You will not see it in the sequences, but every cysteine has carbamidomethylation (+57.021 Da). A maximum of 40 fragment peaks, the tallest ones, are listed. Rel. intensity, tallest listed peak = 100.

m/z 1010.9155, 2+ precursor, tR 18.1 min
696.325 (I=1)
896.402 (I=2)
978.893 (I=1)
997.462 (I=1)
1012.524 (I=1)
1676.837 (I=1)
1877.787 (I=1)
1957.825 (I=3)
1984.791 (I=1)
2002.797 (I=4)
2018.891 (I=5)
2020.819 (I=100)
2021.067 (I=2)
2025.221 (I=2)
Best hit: SGGSWTDM(+15.99)DATAEEQYEK [60%]
Fragment annotation: y5 (696.325) | y7 (896.402) | y8 (997.462) | precursor (2020.819)

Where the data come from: The sample derives from Phytophthora nicotianae. Conditions of this sample: material: zoospore flagella membrane fraction; time: zoospore stage; medium: V8 liquid medium, then 2% water agar for 7 days, zoospores released in water; extract: membrane-enriched (Mem-PER), SDS-PAGE gel band in-gel tryptic digest. Digestion of the proteins employed trypsin. The experiment used timsTOF Pro as its mass spectrometer.